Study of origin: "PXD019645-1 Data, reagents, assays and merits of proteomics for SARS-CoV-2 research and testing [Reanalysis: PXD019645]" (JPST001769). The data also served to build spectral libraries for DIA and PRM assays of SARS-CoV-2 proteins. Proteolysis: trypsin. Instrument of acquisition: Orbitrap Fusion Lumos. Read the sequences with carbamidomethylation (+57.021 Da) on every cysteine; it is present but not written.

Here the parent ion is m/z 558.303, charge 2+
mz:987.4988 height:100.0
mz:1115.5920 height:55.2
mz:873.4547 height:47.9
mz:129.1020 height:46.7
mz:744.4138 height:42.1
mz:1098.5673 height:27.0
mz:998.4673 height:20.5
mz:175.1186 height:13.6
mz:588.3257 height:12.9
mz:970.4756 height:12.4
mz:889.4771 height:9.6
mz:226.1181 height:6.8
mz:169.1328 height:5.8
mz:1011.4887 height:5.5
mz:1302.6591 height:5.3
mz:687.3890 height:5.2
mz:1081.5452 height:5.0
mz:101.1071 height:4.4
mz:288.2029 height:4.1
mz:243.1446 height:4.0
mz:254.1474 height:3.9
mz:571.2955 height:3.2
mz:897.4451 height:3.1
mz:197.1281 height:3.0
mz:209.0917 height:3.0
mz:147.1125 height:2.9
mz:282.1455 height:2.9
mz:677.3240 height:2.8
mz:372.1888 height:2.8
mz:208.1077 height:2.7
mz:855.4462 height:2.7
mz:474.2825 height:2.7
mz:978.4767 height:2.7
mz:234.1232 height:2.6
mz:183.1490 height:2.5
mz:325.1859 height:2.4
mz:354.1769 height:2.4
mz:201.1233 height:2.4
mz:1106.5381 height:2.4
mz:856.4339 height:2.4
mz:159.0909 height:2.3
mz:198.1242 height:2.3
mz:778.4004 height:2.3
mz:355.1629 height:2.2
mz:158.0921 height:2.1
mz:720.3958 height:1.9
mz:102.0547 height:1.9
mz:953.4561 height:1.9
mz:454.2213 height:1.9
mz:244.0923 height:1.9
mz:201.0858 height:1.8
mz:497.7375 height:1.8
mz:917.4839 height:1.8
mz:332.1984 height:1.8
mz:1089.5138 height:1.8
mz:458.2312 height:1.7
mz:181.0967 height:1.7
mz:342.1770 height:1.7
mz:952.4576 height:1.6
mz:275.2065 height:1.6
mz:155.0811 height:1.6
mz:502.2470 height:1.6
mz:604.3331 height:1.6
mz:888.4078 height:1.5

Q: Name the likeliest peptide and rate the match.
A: KNEGVNWLR (firm, 99%)

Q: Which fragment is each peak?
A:
ion	m/z
y8	987.50
parent	1115.59
y7	873.45
y6	744.41
y1	175.12
y4	588.33
y8-NH3	970.48
b2-NH3	226.12
y5	687.39
a1	101.11
y2	288.20
b2	243.14
y4-NH3	571.30
b3	372.19
y7-H2O	855.45
y3	474.28
b3-H2O	354.18
y7-NH3	856.43
W immonium	159.09
b3-NH3	355.16
y1-NH3	158.09
E immonium	102.05
internal-NE	244.09

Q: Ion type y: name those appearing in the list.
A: y1, y2, y3, y4, y5, y6, y7 and y8.